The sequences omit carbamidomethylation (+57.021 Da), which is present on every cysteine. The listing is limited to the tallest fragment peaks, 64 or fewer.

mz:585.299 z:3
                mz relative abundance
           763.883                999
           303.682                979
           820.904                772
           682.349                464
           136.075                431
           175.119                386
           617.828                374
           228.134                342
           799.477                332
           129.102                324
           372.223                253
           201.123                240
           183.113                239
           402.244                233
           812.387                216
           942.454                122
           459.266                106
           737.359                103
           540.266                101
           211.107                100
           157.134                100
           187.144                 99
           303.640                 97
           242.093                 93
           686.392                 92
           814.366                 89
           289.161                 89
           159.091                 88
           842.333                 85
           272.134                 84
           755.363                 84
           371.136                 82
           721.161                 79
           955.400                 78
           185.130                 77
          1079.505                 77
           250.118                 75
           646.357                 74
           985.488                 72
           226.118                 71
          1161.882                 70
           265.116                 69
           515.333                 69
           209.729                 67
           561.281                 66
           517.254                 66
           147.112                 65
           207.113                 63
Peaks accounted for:
175.119	y1
289.161	y2
402.244	y3
515.333	y4
686.392	y6
799.477	y7
561.281	y10++
617.828	y11++
682.349	y12++
763.883	y13++
820.904	y14++
228.134	b2
272.134	y2-NH3
517.254	y9-NH3++
755.363	y13-NH3++
812.387	y14-NH3++
211.107	b2-NH3
157.134	int LA-CO
185.130	int LA
136.075	imm. Y
Leading candidate: INYELANDLGNLLNR plus a sodium ion in place of a proton (+21.982 Da), site not determined
Reliability: very likely
Other possibilities: none found
Neutral mass: 1752.875 Da

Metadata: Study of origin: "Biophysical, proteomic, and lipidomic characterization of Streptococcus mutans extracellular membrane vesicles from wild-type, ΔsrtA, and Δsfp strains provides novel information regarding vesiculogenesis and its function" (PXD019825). Sample species: Streptococcus mutans serotype C. Conditions of this sample: material: cytoplasmic membrane; medium: Terleckyj defined medium; genotype: wild type. Digested with trypsin. Spectrometer: Q Exactive HF.